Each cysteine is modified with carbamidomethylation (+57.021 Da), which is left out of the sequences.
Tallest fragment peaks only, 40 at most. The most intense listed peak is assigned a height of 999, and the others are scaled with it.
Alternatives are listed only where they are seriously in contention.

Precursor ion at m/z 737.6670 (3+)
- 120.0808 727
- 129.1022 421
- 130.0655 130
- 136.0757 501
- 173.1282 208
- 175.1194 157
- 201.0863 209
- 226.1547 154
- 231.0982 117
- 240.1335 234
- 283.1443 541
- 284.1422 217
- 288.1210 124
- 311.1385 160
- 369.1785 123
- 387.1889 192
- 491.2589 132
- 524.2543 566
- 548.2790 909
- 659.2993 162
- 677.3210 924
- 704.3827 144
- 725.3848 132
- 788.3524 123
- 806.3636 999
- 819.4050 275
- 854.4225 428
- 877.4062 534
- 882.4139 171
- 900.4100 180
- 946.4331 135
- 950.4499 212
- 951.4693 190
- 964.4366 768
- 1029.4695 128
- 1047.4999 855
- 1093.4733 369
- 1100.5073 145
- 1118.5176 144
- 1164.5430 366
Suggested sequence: EKEPWTEFAESAEEGNTTR (prob. 99%)
Calculated mass: 2209.9764 Da
Precursor error: +1.3 ppm
Share of listed intensity explained: 57%
Precursor neutral mass: 2209.979 Da
Order taken from the database: E1-E3, P4-E7, F8-A9, N16-T18
Fragment assignments:
120.0808: imm. F
175.1194: y1+
201.0863: AE internal
231.0982: TE internal
240.1335: b2-H2O+
284.1422: PW internal
288.1210: AES internal
369.1785: b3-H2O+
387.1889: b3+
491.2589: y4+
548.2790: y5+
677.3210: y6+
788.3524: y7-H2O+
806.3636: y7+
877.4062: y8+
900.4100: b7+
946.4331: y9-H2O+
964.4366: y9+
1029.4695: b8-H2O+
1093.4733: y10+
1100.5073: b9-H2O+
1118.5176: b9+

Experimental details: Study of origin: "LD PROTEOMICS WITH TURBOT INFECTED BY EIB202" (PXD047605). Source species: Scophthalmus maximus. Experimental condition: material: liver lipid droplets; time: 48 hours post-injection; treatment: PBS injection (control). Proteins were digested with trypsin. The instrument was Q Exactive HF, and the fragmentation method was HCD.